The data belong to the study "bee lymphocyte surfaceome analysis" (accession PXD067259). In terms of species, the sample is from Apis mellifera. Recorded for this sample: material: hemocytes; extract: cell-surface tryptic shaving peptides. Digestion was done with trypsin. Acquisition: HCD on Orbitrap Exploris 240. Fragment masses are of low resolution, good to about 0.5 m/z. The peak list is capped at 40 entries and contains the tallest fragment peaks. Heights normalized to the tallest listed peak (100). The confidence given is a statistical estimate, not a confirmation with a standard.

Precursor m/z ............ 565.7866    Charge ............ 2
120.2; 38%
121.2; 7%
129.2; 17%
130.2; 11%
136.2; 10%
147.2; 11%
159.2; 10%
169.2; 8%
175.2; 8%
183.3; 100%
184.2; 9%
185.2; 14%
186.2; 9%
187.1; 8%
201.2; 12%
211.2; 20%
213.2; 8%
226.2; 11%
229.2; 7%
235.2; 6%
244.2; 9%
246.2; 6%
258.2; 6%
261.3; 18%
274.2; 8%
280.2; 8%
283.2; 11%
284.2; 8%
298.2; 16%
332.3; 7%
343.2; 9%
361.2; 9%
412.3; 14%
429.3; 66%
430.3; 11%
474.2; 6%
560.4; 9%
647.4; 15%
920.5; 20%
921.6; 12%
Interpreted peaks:
147.2,y1 +K
261.3,y2 +N
332.3,y3 +A
429.3,y4 +P
560.4,y5 +M
647.4,y6 +S
920.5,y8 +SW
211.2,b2 +PI
298.2,b3 +S
129.2,y1-H2O
244.2,y2-NH3
412.3,y4-NH3
280.2,b3-H2O
183.3,a2
159.2,immonium W
430.3,y4+i
921.6,y8+i
Best hit: PISWSMPANK (0.99)
Modifications: none
Elemental formula: C51H79N13O14S
Monoisotopic mass: 1129.5590 Da
Mass error: -0.3 ppm
Explained intensity: 61%
Source protein: Mesencephalic astrocyte-derived neurotrophic factor homolog (552645, A0A7M7RB56)
Residues the ladder does not order: P1-I2